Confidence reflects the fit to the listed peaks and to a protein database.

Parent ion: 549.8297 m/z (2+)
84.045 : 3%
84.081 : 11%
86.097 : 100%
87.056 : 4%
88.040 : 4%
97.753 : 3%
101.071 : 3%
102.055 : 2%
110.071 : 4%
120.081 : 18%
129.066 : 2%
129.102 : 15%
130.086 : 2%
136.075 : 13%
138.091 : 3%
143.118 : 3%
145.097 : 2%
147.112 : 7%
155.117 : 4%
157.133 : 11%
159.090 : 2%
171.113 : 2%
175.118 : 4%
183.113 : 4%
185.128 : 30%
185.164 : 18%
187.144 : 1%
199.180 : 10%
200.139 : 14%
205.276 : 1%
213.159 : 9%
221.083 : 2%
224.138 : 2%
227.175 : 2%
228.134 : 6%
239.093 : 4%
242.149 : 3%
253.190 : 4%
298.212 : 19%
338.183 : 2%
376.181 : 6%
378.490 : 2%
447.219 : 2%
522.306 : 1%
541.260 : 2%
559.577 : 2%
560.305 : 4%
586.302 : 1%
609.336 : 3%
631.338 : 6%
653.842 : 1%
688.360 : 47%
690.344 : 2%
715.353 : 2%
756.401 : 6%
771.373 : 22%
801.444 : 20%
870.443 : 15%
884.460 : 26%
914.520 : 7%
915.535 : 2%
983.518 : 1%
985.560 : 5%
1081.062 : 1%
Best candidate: IALIGALANDK (prob. 99%)
Chemical formula: C49H87N13O15
Precursor error: +0.4 ppm
Intensity explained: 60%
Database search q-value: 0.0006
Fragment ions:
84.045 : 3% ?
84.081 : 11% immonium K-NH3
86.097 : 100% immonium L/I
87.056 : 4% immonium N
88.040 : 4% immonium D
97.753 : 3% ?
101.071 : 3% int GA-CO
102.055 : 2% ?
110.071 : 4% ?
120.081 : 18% ?
129.066 : 2% int GA
129.102 : 15% y1-H2O
130.086 : 2% y1-NH3
136.075 : 13% ?
138.091 : 3% ?
143.118 : 3% int IG-CO
145.097 : 2% ?
147.112 : 7% y1
155.117 : 4% ?
157.133 : 11% a2
159.090 : 2% ?
171.113 : 2% int IG
175.118 : 4% ?
183.113 : 4% ?
185.128 : 30% b2
185.164 : 18% ?
187.144 : 1% ?
199.180 : 10% int LI-CO
200.139 : 14% ?
205.276 : 1% ?
213.159 : 9% ?
221.083 : 2% ?
224.138 : 2% ?
227.175 : 2% int LI
228.134 : 6% ?
239.093 : 4% ?
242.149 : 3% int IGA
253.190 : 4% ?
298.212 : 19% b3
338.183 : 2% ?
376.181 : 6% y3
378.490 : 2% ?
447.219 : 2% y4
522.306 : 1% ?
541.260 : 2% ?
559.577 : 2% ?
560.305 : 4% y5
586.302 : 1% ?
609.336 : 3% ?
631.338 : 6% y6
653.842 : 1% ?
688.360 : 47% y7
690.344 : 2% ?
715.353 : 2% ?
756.401 : 6% ?
771.373 : 22% ?
801.444 : 20% y8
870.443 : 15% ?
884.460 : 26% ?
914.520 : 7% y9
915.535 : 2% ?
983.518 : 1% ?
985.560 : 5% y10
1081.062 : 1% ?

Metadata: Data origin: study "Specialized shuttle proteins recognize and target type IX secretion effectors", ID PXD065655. This sample is of Flavobacterium johnsoniae origin. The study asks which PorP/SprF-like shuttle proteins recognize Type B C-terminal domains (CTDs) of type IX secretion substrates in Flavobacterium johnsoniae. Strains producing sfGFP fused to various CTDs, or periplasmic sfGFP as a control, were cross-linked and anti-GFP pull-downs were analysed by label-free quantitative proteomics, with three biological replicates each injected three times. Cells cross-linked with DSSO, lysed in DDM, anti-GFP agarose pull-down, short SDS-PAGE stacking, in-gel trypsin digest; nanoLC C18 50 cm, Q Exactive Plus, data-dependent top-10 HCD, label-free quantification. Sample details: strain: CJ1827 (streptomycin-resistant derivative of ATCC 17061); material: cell lysate; medium: Casitone Yeast Extract (CYE); extract: anti-GFP co-immunoprecipitation after DSSO cross-linking. Digestion enzyme: trypsin. Acquisition instrument: Q Exactive Plus. Peaks come from MaxQuant's processed lists, in which most multiply charged fragments are given as 1+.